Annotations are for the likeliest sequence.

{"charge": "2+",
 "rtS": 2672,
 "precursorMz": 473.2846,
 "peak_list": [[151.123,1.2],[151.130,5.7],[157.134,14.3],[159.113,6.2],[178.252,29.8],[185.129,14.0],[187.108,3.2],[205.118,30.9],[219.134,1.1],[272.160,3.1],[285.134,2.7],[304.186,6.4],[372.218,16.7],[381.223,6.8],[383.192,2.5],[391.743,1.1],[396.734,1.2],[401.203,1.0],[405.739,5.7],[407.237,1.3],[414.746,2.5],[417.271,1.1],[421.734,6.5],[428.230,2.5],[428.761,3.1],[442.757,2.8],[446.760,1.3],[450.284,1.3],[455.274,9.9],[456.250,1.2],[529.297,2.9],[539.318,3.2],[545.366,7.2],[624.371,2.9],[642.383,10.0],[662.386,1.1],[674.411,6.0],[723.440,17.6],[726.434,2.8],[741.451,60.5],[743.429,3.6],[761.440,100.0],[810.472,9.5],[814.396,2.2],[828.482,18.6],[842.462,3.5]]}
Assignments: 205.12 (y2 +SV); 304.19 (y3 +V); 417.27 (y4 +I); 545.37 (y5 +K); 674.41 (y6 +E); 761.44 (y7 +S); 381.22 (y7^2); 185.13 (b2 +AL); 272.16 (b3 +S); 401.20 (b4 +E); 529.30 (b5 +K); 642.38 (b6 +I); 741.45 (b7 +V); 828.48 (b8 +S); 414.75 (b8^2); 187.11 (y2-H2O); 743.43 (y7-H2O); 372.22 (y7-H2O^2); 428.76 (y8-H2O^2); 383.19 (b4-H2O); 624.37 (b6-H2O); 723.44 (b7-H2O); 810.47 (b8-H2O); 405.74 (b8-H2O^2); 157.13 (a2)
Top candidate: ALSEKIVSV (prob. 99%)
Mods: none | Calculated monoisotopic mass: 944.5542 Da | Precursor mass error: +0.4 ppm | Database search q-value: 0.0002 | Source protein: Coiled-coil domain-containing protein 93 (CCDC93, Q567U6) | Precursor neutral mass: 944.555 Da | Stretches of unproven order: A1-L2

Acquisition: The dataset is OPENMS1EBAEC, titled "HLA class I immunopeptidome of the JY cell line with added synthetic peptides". The biological material was derived from Homo sapiens. Experimental condition: strain: JY cell line. Digestion protocol: none (no protease). Method used for fragmentation: CID.